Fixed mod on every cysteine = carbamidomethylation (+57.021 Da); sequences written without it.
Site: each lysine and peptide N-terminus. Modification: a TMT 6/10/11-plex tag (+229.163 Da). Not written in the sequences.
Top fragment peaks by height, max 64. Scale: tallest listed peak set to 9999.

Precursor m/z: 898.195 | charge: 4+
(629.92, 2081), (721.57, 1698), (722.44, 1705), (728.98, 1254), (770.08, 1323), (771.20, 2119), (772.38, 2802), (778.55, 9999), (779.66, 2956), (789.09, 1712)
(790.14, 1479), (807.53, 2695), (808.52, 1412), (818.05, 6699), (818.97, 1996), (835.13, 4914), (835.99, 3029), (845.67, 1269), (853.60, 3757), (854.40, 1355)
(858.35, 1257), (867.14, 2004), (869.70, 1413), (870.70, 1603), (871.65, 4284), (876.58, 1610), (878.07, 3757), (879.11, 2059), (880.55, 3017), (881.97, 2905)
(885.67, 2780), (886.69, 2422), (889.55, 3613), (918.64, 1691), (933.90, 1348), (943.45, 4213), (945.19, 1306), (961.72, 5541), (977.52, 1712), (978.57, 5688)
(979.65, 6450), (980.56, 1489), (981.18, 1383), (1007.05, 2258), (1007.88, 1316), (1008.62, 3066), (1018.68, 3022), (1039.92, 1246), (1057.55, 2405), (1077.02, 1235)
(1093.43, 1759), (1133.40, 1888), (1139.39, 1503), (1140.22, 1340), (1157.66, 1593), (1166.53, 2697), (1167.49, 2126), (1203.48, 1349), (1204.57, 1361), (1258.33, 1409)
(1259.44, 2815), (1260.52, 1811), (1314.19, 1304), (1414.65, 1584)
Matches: {"LPHNATTGYEELLSEAGPAEPTDSSGALQGGLR plus a sodium ion in place of a proton (+21.982 Da), site not determined": "40%"}
Labelled peaks: b12²⁺ (778.55), y17²⁺ (818.05), b16²⁺ (978.57), y20²⁺ (961.72), b13²⁺ (835.13), b15²⁺ (943.45), y18²⁺ (853.60), b20²⁺ or b9-H2O (1166.53), b17²⁺ (1007.05), y28²⁺ or a11 (1414.65), y23²⁺ (1139.39), y24²⁺ (1203.48), y9 (858.35)

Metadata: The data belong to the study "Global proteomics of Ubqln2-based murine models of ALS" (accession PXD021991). Species listed for the study: Homo sapiens and Mus musculus. Recorded for this sample: material: hippocampus; tmt channels: Ubqln2 knockout and wild type littermates mixed; method: TMT10-plex SPS-MS3, Orbitrap Fusion; fraction: 1. The protease here was trypsin. The data were collected using CID fragmentation. Low-resolution MS/MS; allow 0.5 m/z on fragment masses.